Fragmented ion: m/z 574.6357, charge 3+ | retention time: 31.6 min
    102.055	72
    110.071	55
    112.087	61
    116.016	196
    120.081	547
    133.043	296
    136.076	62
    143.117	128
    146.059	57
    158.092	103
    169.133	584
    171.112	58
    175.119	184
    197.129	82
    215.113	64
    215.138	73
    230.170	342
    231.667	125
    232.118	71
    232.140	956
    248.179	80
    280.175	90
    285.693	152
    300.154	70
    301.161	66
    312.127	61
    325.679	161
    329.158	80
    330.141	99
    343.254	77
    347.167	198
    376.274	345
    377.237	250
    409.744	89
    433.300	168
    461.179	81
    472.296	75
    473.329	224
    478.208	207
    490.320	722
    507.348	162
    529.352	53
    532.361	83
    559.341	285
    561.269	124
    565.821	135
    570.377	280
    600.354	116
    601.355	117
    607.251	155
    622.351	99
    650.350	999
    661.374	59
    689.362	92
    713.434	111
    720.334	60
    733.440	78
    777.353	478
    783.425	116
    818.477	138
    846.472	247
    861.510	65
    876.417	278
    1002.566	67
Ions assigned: 175.119 is y1+ +R, 232.140 is y2+ +G, 347.167 is y3+ +N(deam), 478.208 is y4+ +M, 607.251 is y5+ +E, 720.334 is y6+ +L, 777.353 is y7+ +G, 876.417 is y8+ +V, 377.237 is b1+ +(tmt)-F, 490.320 is b2+ +I, 650.350 is b3+ +C(cam), 846.472 is b5+ +PV, 1002.566 is b7+ +VG, 158.092 is y1-NH3+, 215.113 is y2-NH3+, 329.158 is y3-H2O+, 330.141 is y3-NH3+, 461.179 is y4-NH3+, 622.351 is a3+, 818.477 is a5+, 143.117 is internal GL-CO, 169.133 is internal PV-CO, 171.112 is internal GL, 197.129 is internal PV, 300.154 is internal GLE, 102.055 is immonium E, 112.087 is immonium R-NH3, 120.081 is immonium F, 133.043 is immonium C(cam), 230.170 is whole tag
Proposed peptide: (tmt)-FIC(cam)PVVGLEMN(deam)GR (firm, 99%)
Theoretical neutral mass: 1720.8843 Da; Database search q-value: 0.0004; Order not shown by the fragments: P4-V5

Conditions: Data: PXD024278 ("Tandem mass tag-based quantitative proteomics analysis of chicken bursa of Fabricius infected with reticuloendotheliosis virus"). Species sampled: Gallus gallus. Experimental condition: strain: specific-pathogen-free chicken; material: bursa of Fabricius; fraction: 5. The proteins had been digested by trypsin. Instrument = Q Exactive Plus; fragmentation = HCD.